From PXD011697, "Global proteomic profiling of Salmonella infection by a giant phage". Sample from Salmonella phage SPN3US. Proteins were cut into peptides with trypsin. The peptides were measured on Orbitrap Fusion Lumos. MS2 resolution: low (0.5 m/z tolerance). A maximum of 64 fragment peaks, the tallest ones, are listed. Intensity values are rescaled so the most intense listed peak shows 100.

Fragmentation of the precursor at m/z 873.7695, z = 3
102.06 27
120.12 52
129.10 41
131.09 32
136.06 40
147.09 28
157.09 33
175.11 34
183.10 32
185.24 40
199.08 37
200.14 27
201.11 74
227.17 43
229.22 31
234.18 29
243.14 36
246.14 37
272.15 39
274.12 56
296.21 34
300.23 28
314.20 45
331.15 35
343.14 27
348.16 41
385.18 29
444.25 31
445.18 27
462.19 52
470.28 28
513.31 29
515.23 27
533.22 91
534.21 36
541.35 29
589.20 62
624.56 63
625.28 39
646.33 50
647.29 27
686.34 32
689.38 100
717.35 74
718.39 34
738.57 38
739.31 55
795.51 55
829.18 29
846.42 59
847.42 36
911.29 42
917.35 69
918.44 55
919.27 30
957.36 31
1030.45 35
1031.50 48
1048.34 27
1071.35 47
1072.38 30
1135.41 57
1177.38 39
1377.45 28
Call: LC[+57.0215]LGLAGISQELSTAFHNEFSAPR as its M+1 isotope (35%) / LC[+57.0215]LGLAGISQ[+0.9840]ELSTAFHNEFSAPR (10%) / LC[+57.0215]LGLAGISQELSTAFHN[+0.9840]EFSAPR (5%) / something else (50%)
Neutral mass: 2618.287 Da (M+1 peak)
Peak annotations for the leading candidate:
y1	175.11
y2	272.15
y3	343.14
y8	957.36
y13 2+	739.31
y16 2+	911.29
y19 2+	1031.50
b2	274.12
b4	444.25
y1-H2O	157.09
a2	246.14
imm(F)	120.12